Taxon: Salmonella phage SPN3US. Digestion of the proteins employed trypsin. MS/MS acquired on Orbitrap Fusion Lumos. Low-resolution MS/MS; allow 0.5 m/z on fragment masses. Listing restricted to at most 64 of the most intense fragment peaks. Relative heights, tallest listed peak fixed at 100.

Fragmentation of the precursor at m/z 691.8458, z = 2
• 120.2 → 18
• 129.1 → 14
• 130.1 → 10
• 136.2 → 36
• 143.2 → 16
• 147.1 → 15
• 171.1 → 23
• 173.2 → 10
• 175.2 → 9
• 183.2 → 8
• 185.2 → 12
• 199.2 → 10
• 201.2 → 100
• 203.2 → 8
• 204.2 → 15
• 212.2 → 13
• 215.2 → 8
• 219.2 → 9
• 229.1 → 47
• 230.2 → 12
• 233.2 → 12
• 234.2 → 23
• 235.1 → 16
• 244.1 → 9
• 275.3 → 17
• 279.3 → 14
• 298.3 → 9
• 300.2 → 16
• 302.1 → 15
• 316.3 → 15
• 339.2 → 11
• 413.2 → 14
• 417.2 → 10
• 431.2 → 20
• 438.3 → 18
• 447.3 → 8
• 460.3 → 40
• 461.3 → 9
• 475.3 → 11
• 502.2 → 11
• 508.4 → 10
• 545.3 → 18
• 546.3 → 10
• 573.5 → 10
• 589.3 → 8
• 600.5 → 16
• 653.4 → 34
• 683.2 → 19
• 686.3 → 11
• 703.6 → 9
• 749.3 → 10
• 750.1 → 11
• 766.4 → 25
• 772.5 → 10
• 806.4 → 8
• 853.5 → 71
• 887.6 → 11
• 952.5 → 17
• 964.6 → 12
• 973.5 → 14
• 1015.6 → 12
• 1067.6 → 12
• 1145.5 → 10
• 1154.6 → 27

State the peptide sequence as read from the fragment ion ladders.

A neutral mass of 1381.677 Da follows from the precursor at m/z 691.8458 with charge 2+.

y fragments, read from the C-terminus, starting with one water and one proton (19.018):
y1 147.1: +128.1 = K/Q
y2 204.2: +57.1 = G
y3 275.3: +71.1 = A
y4 438.3: +163.0 = Y
y6 653.4: +215.1 = a mass that would fit K/Q + S, or N + T
y7 766.4: +113.0 = L/I
y8 853.5: +87.1 = S
y9 952.5: +99.0 = V
y10 1067.6: +115.1 = D
y11 1154.6: +87.0 = S
Between the last y ion and the whole peptide (MH+): 228.1 = a mass that would fit D + L/I, or E + V, or M + P, or N + N

b ladder (N-terminus first), start = proton (1.007):
b2 229.1: +228.1 = a mass that would fit D + L/I, or E + V, or M + P, or N + N
b3 316.3: +87.2 = S
b4 431.2: +114.9 = D

Combined: <228.1>SDVSL<215.1>YAG(K/Q). These steps give only the mass of each gap. Each L may be isoleucine.

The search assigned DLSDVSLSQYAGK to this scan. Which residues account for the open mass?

228.1 = DL (calculated 228.111)
215.1 = SQ (calculated 215.091)
Its calculated mass is 1381.673 Da, and the precursor gives 1381.677.

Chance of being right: 99%
What each peak is:
147.1 → y1
204.2 → y2
275.3 → y3
438.3 → y4
653.4 → y6
766.4 → y7
853.5 → y8
952.5 → y9
1067.6 → y10
1154.6 → y11
229.1 → b2
316.3 → b3
431.2 → b4
129.1 → y1-H2O
413.2 → b4-H2O
201.2 → a2
502.2 → a5
589.3 → a6
136.2 → imm Y